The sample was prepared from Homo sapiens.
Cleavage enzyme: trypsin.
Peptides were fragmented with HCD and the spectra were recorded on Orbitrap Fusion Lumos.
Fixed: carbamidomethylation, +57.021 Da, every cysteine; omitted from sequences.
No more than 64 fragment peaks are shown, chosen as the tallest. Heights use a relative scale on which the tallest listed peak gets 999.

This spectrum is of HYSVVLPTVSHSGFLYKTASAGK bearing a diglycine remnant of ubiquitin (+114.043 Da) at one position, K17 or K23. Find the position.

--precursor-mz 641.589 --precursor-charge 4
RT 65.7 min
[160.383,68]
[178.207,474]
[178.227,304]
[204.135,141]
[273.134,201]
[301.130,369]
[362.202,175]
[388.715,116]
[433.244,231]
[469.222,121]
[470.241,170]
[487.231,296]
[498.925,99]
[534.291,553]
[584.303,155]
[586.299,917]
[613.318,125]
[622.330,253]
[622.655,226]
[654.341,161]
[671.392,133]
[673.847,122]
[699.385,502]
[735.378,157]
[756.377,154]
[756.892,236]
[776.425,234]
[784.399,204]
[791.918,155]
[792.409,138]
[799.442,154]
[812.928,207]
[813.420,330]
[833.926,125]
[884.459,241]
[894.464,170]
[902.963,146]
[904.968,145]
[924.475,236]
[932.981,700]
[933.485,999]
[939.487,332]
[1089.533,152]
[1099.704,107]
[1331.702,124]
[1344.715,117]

Looking at y4 at 362.202, y5 at 433.244 and y6 at 534.291, the match is with K17, not with K23. Site = K17; peptide = HYSVVLPTVSHSGFLYK(gg)TASAGK.

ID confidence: almost certain
Identified fragments:
y17^2 13C: 933.485
b5: 586.299
y17^2: 932.981
y6: 534.291
b6: 699.385
b2: 301.130
y8: 939.487
b4: 487.231
y17^3: 622.330
y16^2: 884.459
y17-17^2: 924.475
y7: 776.425
y5: 433.244
b15^2: 812.928
y14^2: 784.399
a2: 273.134
y4: 362.202
y8^2: 470.241
b16^2: 894.464
b12^2: 654.341
b14^2: 756.377
y2: 204.135
a6: 671.392
y15^2: 833.926
b13-18^2: 673.847
b4-18: 469.222
y7^2: 388.715